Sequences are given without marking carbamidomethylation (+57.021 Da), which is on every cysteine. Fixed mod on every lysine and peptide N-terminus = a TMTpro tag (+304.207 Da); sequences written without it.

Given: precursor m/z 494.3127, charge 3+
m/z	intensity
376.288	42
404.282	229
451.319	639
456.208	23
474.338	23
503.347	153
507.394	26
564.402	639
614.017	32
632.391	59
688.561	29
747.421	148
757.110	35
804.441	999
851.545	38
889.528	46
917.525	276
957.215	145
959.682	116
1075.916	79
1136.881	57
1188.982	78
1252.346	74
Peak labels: y1+ +K = 451.32; y2+ +L = 564.40; b1+ +V = 404.28; b2+ +V = 503.35; b3+ +E = 632.39; b4+ +D = 747.42; b5+ +G = 804.44; b6+ +I = 917.53; a1+ = 376.29; a6+ = 889.53
ID: VVEDGILK
Confidence: 99%
Modified residues: only the fixed ones | Calculated monoisotopic mass: 1479.9158 Da | Precursor error: +0.3 ppm | Cleavages seen: 7 of 7 | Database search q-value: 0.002 | Neutral mass: 1479.916 Da | Order not shown by the fragments: none

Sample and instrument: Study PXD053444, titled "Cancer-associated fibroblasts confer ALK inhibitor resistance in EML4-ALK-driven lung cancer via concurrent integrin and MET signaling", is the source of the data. Source species: Homo sapiens. Urea lysis, reduction/alkylation, Lys-C digestion, TMTpro 16-plex labelling, pooling, high-pH reversed-phase fractionation into 24 concatenated fractions; nanoLC C18 120-min gradient, Q Exactive HF-X, top-20 DDA. Experimental condition: run type: fraction series; extract: whole proteome (no phospho-enrichment); tmt channels: vehicle (DMSO) or ALK inhibitor (AL1), monoculture or coculture with fibroblasts, 4 replicates each; fraction: 14.